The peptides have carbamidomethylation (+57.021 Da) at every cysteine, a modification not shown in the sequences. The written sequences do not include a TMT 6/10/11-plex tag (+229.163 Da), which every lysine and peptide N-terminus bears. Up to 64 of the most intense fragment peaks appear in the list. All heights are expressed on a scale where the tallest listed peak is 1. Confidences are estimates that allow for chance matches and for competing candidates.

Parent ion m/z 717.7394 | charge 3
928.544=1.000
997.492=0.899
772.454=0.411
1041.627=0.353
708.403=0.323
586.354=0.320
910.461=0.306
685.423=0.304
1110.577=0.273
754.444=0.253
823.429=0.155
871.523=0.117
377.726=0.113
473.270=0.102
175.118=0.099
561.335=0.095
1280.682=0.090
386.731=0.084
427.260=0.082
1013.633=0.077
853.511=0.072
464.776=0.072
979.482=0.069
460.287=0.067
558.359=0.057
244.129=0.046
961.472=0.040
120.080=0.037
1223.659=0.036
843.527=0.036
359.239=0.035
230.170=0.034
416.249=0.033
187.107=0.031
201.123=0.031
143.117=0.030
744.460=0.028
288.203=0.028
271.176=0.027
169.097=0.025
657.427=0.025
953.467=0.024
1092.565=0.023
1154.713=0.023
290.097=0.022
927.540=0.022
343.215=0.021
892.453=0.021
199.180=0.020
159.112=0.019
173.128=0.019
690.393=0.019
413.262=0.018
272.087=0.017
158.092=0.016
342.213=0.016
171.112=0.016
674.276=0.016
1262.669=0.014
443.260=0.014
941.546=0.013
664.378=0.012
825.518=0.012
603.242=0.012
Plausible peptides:
#1 WGIVSVGLISSDFTTALR | very high
Molecular formula: C96[13C]4H160N23[15N]O28; Calculated monoisotopic mass: 2150.1938 Da; Error: +1.2 ppm; From protein: Trans-1,2-dihydrobenzene-1,2-diol dehydrogenase (BAX, A0ABI7Y9R1); Measured neutral mass: 2150.196 Da
Peak labels: 120.080 imm. F, 143.117 int. GI-28, 158.092 y1-17, 159.112 int. VS-28, 169.097 int. VS-18, 171.112 int. GI, 173.128 int. IS-28, 175.118 y1, 187.107 int. VS, 201.123 int. IS, 230.170 tag ion, 244.129 int. SVG, 271.176 y2-17, 272.087 int. SSD-18, 288.203 y2, 290.097 int. SSD, 342.213 y3-17, 359.239 y3, 416.249 b1, 443.260 y4-17, 460.287 y4, 473.270 b2, 558.359 a3, 561.335 y5, 586.354 b3, 657.427 a4, 685.423 b4, 708.403 y6, 744.460 a5, 754.444 b5-18, 772.454 b5, 823.429 y7, 843.527 a6, 853.511 b6-18, 871.523 b6, 892.453 y8-18, 910.461 y8, 928.544 b7, 979.482 y9-18, 997.492 y9, 1013.633 a8, 1041.627 b8, 1092.565 y10-18, 1110.577 y10, 1154.713 b9, 1223.659 y11, 1262.669 y12-18, 1280.682 y12

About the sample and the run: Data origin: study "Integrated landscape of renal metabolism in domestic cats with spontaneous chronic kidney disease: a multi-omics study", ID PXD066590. Species: Felis catus. The sample: material: kidney medulla. Protein cleavage by trypsin. Source instrument: Orbitrap Fusion Lumos.